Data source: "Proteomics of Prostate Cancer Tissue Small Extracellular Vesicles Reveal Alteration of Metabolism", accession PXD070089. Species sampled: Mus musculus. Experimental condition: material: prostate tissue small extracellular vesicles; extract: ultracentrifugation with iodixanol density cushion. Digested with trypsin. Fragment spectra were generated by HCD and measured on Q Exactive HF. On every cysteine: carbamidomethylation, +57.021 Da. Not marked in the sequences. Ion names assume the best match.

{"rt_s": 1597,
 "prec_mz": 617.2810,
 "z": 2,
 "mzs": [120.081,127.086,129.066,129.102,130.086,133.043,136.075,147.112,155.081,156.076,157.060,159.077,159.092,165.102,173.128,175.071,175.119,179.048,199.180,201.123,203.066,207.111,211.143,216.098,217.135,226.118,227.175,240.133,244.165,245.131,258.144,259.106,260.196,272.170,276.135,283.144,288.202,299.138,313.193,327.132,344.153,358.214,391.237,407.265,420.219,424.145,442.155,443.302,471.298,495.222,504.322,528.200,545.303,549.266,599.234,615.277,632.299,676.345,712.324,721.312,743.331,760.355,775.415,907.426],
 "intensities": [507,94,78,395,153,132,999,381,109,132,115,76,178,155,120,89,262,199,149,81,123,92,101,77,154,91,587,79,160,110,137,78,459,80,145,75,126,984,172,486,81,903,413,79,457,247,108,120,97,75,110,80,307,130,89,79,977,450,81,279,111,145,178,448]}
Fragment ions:
175.119	y1 +R
420.219	y4 +TGS
632.299	y6 +PD
760.355	y7 +Q
907.426	y8 +F
327.132	b2 +YY
615.277	y6-NH3
743.331	y7-NH3
299.138	a2
120.081	imm F
136.075	imm Y
Best match: YYFQPDTGSR [secure]
PTMs: none; Molecular formula: C56H76N14O18; Theoretical neutral mass: 1232.5462 Da; Error: +1.0 ppm; Explained intensity: 37%; Cleavages seen: 5 of 9; Taxon: Mus musculus; Order not fixed by the main ion series: P5-D6, T7-S9